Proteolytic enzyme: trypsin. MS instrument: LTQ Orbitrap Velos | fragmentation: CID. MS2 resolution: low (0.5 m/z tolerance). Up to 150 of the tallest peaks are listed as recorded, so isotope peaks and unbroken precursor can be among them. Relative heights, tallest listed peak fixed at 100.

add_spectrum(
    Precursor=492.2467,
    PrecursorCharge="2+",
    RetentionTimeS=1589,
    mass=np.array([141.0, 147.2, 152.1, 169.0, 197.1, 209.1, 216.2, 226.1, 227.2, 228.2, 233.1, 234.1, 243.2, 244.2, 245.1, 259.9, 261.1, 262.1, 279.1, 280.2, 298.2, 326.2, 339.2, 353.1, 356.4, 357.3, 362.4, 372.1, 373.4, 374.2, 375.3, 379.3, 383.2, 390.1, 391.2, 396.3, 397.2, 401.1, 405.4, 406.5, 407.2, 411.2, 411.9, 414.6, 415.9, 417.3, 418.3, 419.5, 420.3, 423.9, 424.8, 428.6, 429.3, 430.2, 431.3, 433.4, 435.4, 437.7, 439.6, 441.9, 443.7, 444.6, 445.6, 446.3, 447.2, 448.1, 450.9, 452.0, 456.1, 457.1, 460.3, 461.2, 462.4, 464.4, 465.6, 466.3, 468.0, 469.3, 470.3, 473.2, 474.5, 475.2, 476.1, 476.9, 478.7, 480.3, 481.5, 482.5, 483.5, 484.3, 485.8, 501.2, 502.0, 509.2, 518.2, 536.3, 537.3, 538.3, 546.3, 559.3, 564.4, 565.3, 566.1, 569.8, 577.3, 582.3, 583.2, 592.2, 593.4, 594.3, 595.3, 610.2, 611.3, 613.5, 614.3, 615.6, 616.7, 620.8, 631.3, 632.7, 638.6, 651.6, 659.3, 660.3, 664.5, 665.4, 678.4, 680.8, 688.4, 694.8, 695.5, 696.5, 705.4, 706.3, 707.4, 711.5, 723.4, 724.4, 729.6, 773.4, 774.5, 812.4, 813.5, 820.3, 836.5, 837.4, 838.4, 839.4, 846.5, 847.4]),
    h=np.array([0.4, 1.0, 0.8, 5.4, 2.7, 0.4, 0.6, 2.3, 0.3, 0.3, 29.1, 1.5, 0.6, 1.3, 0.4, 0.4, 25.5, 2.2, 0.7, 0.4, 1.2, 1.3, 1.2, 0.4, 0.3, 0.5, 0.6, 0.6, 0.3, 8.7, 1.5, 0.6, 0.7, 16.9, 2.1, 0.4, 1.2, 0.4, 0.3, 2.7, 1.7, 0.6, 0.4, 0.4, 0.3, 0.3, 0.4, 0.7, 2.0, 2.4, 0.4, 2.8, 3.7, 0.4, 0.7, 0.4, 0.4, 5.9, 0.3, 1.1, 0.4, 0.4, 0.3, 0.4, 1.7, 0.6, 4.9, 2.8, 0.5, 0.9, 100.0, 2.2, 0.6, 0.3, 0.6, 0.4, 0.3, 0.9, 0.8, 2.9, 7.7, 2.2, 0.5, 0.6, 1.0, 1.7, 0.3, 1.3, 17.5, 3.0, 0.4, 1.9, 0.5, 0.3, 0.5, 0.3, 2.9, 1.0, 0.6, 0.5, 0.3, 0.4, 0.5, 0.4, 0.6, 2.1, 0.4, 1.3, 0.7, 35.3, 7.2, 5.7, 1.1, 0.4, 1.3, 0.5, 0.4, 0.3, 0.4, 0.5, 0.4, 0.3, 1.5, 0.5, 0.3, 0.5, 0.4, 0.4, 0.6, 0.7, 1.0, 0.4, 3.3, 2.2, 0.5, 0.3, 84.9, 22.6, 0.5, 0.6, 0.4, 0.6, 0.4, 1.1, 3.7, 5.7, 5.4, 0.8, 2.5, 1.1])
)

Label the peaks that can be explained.
374.2 -> y3 +LNK, 537.3 -> y4 +Y, 594.3 -> y5 +G, 723.4 -> y6 +E, 836.5 -> y7 +I, 390.1 -> b3 +M[Oxidation]IE, 610.2 -> b5 +GY, 837.4 -> b7 +LN, 429.3 -> b4-18, 233.1 -> a2, 582.3 -> a5, 261.1 -> b2 or y2, 483.5 -> p-18(2+), 375.3 -> y3+i, 391.2 -> b3+i, 430.2 -> b4-18+i, 538.3 -> y4+i, 595.3 -> y5+i, 611.3 -> b5+i, 724.4 -> y6+i

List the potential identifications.
M[Oxidation]IEGYLNK
Match confidence: almost certain
Other candidates: none

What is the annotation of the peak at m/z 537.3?
The peak at m/z 537.3 belongs to y4, i.e. the last 4 residues (YLNK), charge 1+.

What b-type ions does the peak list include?
b3, b5 and b7.

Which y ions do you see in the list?
y3, y4, y5, y6 and y7.

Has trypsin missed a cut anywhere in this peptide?
The peptide contains none.